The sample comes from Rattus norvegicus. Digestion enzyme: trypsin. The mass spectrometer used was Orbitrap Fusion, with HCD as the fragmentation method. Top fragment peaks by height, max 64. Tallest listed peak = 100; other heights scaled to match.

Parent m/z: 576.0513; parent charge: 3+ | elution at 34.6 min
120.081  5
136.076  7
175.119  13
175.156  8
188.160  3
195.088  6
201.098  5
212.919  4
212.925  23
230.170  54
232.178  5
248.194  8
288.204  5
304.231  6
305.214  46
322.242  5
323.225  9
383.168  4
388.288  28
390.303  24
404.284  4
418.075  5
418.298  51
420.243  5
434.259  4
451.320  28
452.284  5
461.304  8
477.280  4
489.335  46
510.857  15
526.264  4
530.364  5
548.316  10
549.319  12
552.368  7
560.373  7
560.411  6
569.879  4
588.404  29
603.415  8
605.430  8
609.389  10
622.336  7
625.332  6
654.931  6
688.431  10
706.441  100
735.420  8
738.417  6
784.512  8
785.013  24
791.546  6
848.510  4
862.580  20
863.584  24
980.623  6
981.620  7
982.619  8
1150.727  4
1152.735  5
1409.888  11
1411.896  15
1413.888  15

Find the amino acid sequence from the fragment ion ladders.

The neutral mass is 1725.132 Da for the 3+ precursor at m/z 576.0513.

Reading from the C-terminal end, the y series starts at water plus a proton (19.018):
y1 451.320: +432.302 = K(+304.21)
y2 552.368: +101.048 = T
y3 609.389: +57.021 = G
y4 706.441: +97.052 = P
Interval from the last y ion to the full peptide (MH+): 1019.70 = an unresolved gap

b series (read from the N-terminus; start 1.007, a proton):
b1 418.298: +417.291 = L/I with the terminal +304.21
b2 489.335: +71.037 = A
b3 588.404: +99.069 = V

b 588.404 plus y 706.441 differs from the neutral mass plus two protons by 432.30 = K(+304.21)

The matching sequence is (tmtpro)-LAVK(tmtpro)PGTK(tmtpro), which has a calculated mass of 1725.133 Da. The ladders do not distinguish L from I.

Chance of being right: 99%
Ions assigned:
- 305.214: whole tag
- 390.303: a1
- 418.298: b1
- 451.320: y1
- 489.335: b2
- 510.857: b4++
- 552.368: y2
- 560.411: a3
- 569.879: y5++
- 588.404: b3
- 603.415: internal AVK(tmtpro)
- 609.389: y3
- 654.931: y7++
- 688.431: y4-H2O
- 706.441: y4